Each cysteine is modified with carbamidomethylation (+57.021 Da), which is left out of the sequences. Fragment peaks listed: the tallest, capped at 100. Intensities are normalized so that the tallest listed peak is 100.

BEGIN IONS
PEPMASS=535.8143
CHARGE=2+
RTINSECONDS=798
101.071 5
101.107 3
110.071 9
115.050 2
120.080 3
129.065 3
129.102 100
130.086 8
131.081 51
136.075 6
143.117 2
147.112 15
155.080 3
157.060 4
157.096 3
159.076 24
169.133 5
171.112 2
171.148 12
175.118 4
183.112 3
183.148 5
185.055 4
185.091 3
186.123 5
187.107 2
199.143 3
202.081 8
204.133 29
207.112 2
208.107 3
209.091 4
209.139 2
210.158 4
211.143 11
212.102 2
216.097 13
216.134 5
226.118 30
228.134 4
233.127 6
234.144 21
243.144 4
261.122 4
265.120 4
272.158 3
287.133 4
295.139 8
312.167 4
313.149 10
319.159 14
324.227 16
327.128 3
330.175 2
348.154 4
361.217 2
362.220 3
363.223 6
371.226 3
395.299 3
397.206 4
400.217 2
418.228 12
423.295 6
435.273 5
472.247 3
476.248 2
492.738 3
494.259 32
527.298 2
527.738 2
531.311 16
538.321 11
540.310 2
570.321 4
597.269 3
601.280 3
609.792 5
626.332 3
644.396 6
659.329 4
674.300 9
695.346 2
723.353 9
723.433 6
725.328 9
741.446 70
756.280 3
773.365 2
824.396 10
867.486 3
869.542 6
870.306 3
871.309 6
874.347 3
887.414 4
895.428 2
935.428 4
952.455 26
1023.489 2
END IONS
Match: SNKPILVDGK [firm, 99%]
Modified residues: none; Chemical formula: C47H83N13O15; Calculated monoisotopic mass: 1069.6132 Da; Precursor error: +0.8 ppm; Intensity explained: 45%; Source protein: Glucose-6-phosphate isomerase (LOC116289815, A0A6P8HIW4); Position in protein: 119-128; Measured neutral mass: 1069.614 Da; Order not shown by the fragments: S1-N2
Interpreted peaks: 147.112 (y(1) +K); 204.133 (y(2) +G); 319.159 (y(3) +D); 418.228 (y(4) +V); 531.311 (y(5) +L); 644.396 (y(6) +I); 741.446 (y(7) +P); 371.226 (y(7) 2+); 869.542 (y(8) +K); 435.273 (y(8) 2+); 202.081 (b(2) +SN); 330.175 (b(3) +K); 540.310 (b(5) +PI); 867.486 (b(8) +LVD); 129.102 (y(1)-H2O); 130.086 (y(1)-NH3); 186.123 (y(2)-H2O); 187.107 (y(2)-NH3); 400.217 (y(4)-H2O); 723.433 (y(7)-H2O); 362.220 (y(7)-H2O 2+); 185.055 (b(2)-NH3); 312.167 (b(3)-H2O); 313.149 (b(3)-NH3); 527.298 (precursor-NH3 2+); 324.227 (int(PIL)); 423.295 (int(PILV)); 538.321 (int(PILVD)); 101.107 (imm K)

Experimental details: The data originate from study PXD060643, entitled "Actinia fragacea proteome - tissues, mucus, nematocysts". The sample material stems from Actinia fragacea. Sample conditions: extract: SDT buffer protein extract, trypsin digest. enzyme=trypsin. Which instrument? Q Exactive HF.